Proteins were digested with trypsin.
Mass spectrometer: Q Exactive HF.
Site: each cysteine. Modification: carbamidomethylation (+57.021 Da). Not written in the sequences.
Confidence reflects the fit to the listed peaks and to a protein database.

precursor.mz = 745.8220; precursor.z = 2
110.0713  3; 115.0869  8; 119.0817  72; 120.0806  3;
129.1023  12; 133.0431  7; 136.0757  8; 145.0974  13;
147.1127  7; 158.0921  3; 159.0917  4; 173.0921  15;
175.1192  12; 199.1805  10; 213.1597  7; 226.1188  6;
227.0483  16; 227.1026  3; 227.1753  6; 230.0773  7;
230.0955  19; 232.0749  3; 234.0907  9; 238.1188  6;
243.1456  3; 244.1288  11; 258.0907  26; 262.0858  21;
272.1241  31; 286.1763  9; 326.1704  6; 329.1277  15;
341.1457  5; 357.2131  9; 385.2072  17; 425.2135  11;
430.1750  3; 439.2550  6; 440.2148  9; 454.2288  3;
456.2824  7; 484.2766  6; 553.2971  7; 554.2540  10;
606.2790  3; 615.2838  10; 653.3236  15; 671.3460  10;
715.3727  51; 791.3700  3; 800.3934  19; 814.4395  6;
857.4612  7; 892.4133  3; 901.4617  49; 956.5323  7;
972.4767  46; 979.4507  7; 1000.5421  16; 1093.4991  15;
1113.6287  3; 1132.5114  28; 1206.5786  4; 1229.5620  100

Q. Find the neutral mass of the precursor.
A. 1489.629 Da, the result of (m/z minus 1.00728) times 2.

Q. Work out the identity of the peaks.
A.
* 175.1192 = y1 +R
* 425.2135 = y3 +YS
* 554.2540 = y4 +E
* 653.3236 = y5 +V
* 800.3934 = y6 +F
* 972.4767 = y8 +AT
* 1132.5114 = y9 +C
* 1229.5620 = y10 +P
* 615.2838 = y10²⁺
* 262.0858 = b2 +TC
* 158.0921 = y1-NH3
* 606.2790 = y10-H2O²⁺
* 234.0907 = a2
* 329.1277 = internal-PCA
* 430.1750 = internal-PCAT
* 120.0806 = immonium F
* 133.0431 = immonium C(cam)
* 136.0757 = immonium Y

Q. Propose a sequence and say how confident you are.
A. TCPCATFVEYSR
P(correct): 99%

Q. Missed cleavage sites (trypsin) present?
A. There are none.

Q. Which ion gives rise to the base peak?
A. At m/z 1229.5620: y10, corresponding to the last 10 residues (PCATFVEYSR), charge 1+.

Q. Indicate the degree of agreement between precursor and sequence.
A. Error in ppm: -2.4 (calculated m/z 745.8238).

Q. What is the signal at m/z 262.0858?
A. The ion observed at m/z 262.0858 is b2. It represents the first 2 residues (TC), charge 1+.